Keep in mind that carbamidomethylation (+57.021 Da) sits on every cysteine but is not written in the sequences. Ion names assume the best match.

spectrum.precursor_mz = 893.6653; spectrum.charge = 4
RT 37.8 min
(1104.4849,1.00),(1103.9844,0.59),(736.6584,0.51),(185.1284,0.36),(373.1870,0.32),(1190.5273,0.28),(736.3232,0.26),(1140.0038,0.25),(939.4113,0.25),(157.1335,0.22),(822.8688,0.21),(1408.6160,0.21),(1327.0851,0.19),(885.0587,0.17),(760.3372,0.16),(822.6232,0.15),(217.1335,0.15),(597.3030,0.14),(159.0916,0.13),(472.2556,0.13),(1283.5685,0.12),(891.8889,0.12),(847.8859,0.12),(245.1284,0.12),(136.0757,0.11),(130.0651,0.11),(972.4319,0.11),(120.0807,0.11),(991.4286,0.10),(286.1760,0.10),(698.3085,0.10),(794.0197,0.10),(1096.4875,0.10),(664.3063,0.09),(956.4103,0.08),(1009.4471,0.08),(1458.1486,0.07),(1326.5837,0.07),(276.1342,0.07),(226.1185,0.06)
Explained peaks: imm(F) 120.0807, imm(Y) 136.0757, a2 157.1335, imm(W) 159.0916, b2 185.1284, b3 286.1760, internal PFQ 373.1870, internal PFQV 472.2556, y5 597.3030, y11++ 664.3063, y19+++ 736.3232, y19+++ isotope 736.6584, y17++ 991.4286, y19++ 1103.9844, y19++ isotope 1104.4849, y23++ 1326.5837, y23++ isotope 1327.0851
Assignment: IATPFQVYSWTAPQAEHAMDCVRAEDAYTSR
Posterior probability: 90%
Modifications: only the fixed ones
Chemical formula: C156H231N43O50S2
Theoretical neutral mass: 3570.6296 Da
Taxon: Homo sapiens
Residues whose order the peaks leave open: I1-A2, P4-Y8, S9-A12, P13-Q14, A15-D20, C21-D26, A27-R31

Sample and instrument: The sample under study is from Homo sapiens. TurboID streptavidin pull-down gel bands; reduction, alkylation, in-gel trypsin digestion. The proteins had been digested by trypsin. Spectra were acquired by HCD fragmentation.